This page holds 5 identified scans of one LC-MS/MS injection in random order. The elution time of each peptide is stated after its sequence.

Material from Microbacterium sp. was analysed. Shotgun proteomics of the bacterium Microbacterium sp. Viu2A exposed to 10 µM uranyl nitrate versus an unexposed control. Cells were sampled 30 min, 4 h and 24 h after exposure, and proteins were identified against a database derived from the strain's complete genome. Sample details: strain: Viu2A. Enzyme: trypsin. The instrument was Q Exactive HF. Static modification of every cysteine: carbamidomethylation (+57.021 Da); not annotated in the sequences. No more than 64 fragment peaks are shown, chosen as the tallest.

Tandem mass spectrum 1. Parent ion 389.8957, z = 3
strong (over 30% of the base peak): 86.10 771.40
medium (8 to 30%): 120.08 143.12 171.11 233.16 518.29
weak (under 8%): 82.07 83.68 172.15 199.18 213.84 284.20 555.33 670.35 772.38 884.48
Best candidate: LGLITDGTHIK
Assignment confidence: 99%
Assigned peaks:
- 555.33: y5
- 670.35: y6
- 771.40: y7
- 884.48: y8
- 171.11: b2
- 284.20: b3
- 143.12: a2
- 86.10: imm(L/I)
Recorded at 51.9 min

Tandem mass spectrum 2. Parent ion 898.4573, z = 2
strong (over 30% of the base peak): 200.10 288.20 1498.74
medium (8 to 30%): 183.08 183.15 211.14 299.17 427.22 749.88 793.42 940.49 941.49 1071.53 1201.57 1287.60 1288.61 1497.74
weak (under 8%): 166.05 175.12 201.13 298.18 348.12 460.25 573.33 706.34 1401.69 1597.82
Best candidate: AQVPLSEMFGYIGDLR
Assignment confidence: 99%
Assigned peaks:
- 175.12: y1
- 288.20: y2
- 460.25: y4
- 573.33: y5
- 793.42: y7
- 940.49: y8
- 1071.53: y9
- 1287.60: y11
- 1497.74: y13
- 200.10: b2
- 299.17: b3
- 183.08: b2-17
- 183.15: int. PL-28
- 211.14: int. PL
- 298.18: int. PLS
- 348.12: int. SEM
- 427.22: int. PLSE
- 941.49: y8+i
Recorded at 126.2 min

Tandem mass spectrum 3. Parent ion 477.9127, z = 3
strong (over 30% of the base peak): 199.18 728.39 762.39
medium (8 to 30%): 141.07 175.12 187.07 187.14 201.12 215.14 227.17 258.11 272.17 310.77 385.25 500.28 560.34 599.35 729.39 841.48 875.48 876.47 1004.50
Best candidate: ADLQEISDAWKR
Assignment confidence: 99%
Assigned peaks:
- 175.12: y1
- 560.34: y4
- 762.39: y6
- 875.48: y7
- 1004.50: y8
- 187.07: b2
Looks chimeric with: IIEVDLPR (2+, m/z 477.78): b2 227.17, y2 272.17, y4 500.28, y5 599.35, y6 728.39, y7 841.48
Recorded at 68.6 min

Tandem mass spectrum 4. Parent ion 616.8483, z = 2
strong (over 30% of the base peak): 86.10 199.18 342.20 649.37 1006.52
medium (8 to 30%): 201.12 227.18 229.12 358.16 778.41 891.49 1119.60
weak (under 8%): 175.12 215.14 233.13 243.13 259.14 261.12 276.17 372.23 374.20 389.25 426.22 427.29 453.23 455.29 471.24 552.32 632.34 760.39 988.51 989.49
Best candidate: LLDLEPYLTR
Assignment confidence: 99%
Assigned peaks:
- 175.12: y1
- 276.17: y2
- 389.25: y3
- 552.32: y4
- 649.37: y5
- 778.41: y6
- 891.49: y7
- 1006.52: y8
- 1119.60: y9
- 227.18: b2
- 342.20: b3
- 455.29: b4
- 259.14: y2-17
- 372.23: y3-17
- 632.34: y5-17
- 760.39: y6-18
- 988.51: y8-18
- 989.49: y8-17
- 199.18: a2
- 427.29: a4
- 201.12: int. LD-28
- 215.14: int. LT
- 229.12: int. LD
- 233.13: int. PY-28
- 243.13: int. LE
- 261.12: int. PY
- 358.16: int. DLE
- 374.20: int. PYL
- 471.24: int. LDLE
- 86.10: imm(L/I)
Recorded at 96.8 min

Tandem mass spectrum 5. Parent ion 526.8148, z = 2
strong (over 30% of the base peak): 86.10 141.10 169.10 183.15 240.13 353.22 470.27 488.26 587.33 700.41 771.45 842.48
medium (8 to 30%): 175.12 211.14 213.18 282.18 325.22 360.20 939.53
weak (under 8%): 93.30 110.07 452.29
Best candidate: LPAALVQGQR
Assignment confidence: 99%
Assigned peaks:
- 175.12: y1
- 360.20: y3
- 488.26: y4
- 587.33: y5
- 700.41: y6
- 771.45: y7
- 842.48: y8
- 939.53: y9
- 470.27: y9(2+)
- 211.14: b2
- 282.18: b3
- 353.22: b4
- 183.15: a2
- 325.22: a4
- 141.10: int. PA-28
- 169.10: int. PA
- 240.13: int. PAA
- 452.29: int. PAALV
- 86.10: imm(L/I)
Recorded at 44.4 min